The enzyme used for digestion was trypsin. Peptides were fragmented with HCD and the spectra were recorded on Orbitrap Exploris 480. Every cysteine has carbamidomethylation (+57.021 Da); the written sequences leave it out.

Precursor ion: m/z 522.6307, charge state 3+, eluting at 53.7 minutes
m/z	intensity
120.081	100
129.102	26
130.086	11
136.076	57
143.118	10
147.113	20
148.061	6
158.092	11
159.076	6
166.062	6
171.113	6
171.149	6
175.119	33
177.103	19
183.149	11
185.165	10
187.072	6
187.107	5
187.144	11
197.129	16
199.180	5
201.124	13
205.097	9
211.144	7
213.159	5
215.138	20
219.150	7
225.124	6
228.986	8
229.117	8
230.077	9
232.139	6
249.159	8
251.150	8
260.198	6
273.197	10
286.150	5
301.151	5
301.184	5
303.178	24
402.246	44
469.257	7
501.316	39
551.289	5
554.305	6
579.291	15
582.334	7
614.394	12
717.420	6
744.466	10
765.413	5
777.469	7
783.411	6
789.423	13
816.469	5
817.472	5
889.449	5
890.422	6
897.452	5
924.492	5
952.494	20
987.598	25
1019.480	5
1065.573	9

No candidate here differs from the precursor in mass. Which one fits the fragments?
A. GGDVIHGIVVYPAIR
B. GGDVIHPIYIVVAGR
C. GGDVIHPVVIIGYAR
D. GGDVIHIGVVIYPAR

GGDVIHPIYIVVAGR, option B.

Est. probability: 0.99
Fragment matches: 136.08: immonium Y, 143.12: internal VA-28, 158.09: y1-17, 171.11: internal VA, 175.12: y1, 183.15: internal PI-28, 185.17: internal VI-28, 211.14: internal PI, 213.16: internal VI, 230.08: b3, 232.14: y2, 251.15: internal IH, 286.15: y3-17, 303.18: y3, 402.25: y4, 501.32: y5, 551.29: a6, 579.29: b6, 614.39: y6, 717.42: y13-18^2, 777.47: y7, 789.42: b8, 924.49: a9, 952.49: b9, 987.60: y9, 1065.57: b10